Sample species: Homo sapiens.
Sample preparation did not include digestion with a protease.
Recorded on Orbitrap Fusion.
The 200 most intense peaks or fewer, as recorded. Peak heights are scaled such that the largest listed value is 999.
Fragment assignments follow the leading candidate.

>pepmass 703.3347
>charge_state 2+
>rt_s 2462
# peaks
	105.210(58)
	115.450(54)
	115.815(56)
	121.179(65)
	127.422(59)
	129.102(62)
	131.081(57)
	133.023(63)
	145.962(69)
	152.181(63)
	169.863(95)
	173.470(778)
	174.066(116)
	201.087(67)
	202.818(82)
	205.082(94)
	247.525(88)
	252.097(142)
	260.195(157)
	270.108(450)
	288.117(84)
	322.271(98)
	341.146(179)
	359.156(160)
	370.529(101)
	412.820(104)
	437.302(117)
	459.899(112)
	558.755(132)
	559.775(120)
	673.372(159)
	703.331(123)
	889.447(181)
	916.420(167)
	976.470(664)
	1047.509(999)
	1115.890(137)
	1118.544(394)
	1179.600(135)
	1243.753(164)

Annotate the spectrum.
260.195 y2 +KL, 673.372 y5 +HFE, 889.447 y7 +SE, 976.470 y8 +S, 1047.509 y9 +A, 1118.544 y10 +A, 559.775 y10(2+), 201.087 b2 +(ac)-AS, 288.117 b3 +S, 359.156 b4 +A, 270.108 b3-H2O, 341.146 b4-H2O, 703.331 p(2+)

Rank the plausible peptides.
(ac)-ASSAASSEHFEKL (confidence 99%)